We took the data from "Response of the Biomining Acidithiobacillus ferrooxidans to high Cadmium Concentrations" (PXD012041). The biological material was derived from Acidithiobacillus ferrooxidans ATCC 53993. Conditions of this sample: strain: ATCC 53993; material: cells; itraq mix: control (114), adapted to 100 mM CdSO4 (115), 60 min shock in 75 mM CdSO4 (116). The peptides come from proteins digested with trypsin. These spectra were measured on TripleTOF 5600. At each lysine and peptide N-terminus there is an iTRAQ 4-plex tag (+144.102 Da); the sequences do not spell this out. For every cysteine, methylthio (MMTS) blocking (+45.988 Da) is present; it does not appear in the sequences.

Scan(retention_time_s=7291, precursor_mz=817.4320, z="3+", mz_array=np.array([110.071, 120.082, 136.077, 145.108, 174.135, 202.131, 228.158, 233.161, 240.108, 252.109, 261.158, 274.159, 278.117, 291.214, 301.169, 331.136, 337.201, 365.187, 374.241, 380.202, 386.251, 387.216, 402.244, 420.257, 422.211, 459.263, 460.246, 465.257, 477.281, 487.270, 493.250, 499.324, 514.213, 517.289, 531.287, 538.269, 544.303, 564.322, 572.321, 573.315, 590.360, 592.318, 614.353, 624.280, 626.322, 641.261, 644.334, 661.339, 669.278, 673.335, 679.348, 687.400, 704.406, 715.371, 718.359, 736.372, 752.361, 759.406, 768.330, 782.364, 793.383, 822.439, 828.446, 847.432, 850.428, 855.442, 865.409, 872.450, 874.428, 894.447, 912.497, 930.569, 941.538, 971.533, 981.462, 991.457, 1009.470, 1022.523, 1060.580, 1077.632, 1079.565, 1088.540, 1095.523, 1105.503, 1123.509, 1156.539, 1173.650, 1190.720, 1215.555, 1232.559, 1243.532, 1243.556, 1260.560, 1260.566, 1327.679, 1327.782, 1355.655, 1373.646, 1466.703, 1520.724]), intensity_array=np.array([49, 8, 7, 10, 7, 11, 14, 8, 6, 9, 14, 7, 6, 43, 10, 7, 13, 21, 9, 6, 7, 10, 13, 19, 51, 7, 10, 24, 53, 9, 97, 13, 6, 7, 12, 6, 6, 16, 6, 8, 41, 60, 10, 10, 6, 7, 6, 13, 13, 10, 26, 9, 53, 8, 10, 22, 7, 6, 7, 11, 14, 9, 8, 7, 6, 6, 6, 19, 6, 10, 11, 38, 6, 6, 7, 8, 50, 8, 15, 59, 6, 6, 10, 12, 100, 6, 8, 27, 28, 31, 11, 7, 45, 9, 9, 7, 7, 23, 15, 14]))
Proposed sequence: GYGAVSGGTDNHLFLLNLGEK
Confidence: 99%
Could also be: none
Formula: C104[13C]6H172N28[15N]2O33; Bonds covered: 19 of 20; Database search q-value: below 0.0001; Taxon: Acidithiobacillus ferrooxidans; Precursor neutral mass: 2449.274 Da; Residues whose order the peaks leave open: none
Fragment ions:
| m/z | ion |
|---|---|
| 110.071 | immonium H |
| 120.082 | immonium F |
| 136.077 | immonium Y |
| 145.108 | tag ion |
| 174.135 | a(1) |
| 202.131 | b(1) |
| 252.109 | int(NH) |
| 261.158 | int(LF) |
| 291.214 | y(1) |
| 337.201 | a(2) |
| 365.187 | b(2) |
| 374.241 | int(LFL) |
| 402.244 | y(2)-18 |
| 420.257 | y(2) |
| 422.211 | b(3) |
| 459.263 | y(3)-18 |
| 460.246 | y(3)-17 |
| 465.257 | a(4) |
| 477.281 | y(3) |
| 493.250 | b(4) |
| 564.322 | a(5) |
| 590.360 | y(4) |
| 592.318 | b(5) |
| 661.339 | b(6)-18 |
| 679.348 | b(6) |
| 704.406 | y(5) |
| 718.359 | b(7)-18 |
| 736.372 | b(7) |
| 752.361 | b(14)-17^2 |
| 793.383 | b(8) |
| 894.447 | b(9) |
| 930.569 | y(7) |
| 991.457 | b(10)-18 |
| 1009.470 | b(10) |
| 1077.632 | y(8) |
| 1105.503 | b(11)-18 |
| 1123.509 | b(11) |
| 1190.720 | y(9) |
| 1243.556 | b(12)-17 |
| 1260.566 | b(12) |
| 1327.782 | y(10) |
| 1355.655 | b(13)-18 |
| 1373.646 | b(13) |
| 1520.724 | b(14) |